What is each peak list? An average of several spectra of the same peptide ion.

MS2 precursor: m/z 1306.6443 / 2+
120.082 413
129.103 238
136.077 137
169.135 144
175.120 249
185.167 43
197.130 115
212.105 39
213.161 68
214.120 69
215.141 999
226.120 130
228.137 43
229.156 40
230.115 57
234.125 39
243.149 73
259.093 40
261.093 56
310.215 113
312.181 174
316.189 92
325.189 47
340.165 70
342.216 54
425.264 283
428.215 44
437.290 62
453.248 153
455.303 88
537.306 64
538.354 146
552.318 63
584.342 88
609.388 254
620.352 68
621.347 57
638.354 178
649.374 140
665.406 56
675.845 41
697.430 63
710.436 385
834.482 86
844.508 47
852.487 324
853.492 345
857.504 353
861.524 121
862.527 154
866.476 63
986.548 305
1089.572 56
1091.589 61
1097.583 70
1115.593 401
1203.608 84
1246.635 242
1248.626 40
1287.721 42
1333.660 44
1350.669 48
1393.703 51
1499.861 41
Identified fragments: [(175.120, "y1"), (312.181, "y2"), (425.264, "y3"), (538.354, "y4"), (609.388, "y5"), (710.436, "y6"), (857.504, "y7"), (986.548, "y8"), (1115.593, "y9"), (214.120, "b2"), (342.216, "b3"), (455.303, "b4"), (584.342, "b5"), (697.430, "b6"), (1089.572, "b9"), (1203.608, "b10"), (1350.669, "b11"), (675.845, "b11(2+)"), (1097.583, "y9-H2O"), (325.189, "b3-NH3"), (437.290, "b4-H2O"), (1333.660, "b11-NH3"), (228.137, "int(LN)"), (243.149, "int(NK)"), (259.093, "int(EE)"), (120.082, "imm. F"), (136.077, "imm. Y")]
Top hit: VNKLELNYDNFM(+15.99)EEFTAILHR
Match confidence: 0.99
Modified residues: oxidation on M12 | Molecular formula: C117H178N30O36S | Cleavages seen: 17 of 20 | Protein match: Tol-Pal system protein TolQ (tolQ, P0ABU9) | Stretches of unproven order: V1-N2, N7-D9

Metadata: Origin (species): Escherichia coli. Precursors were fragmented using HCD.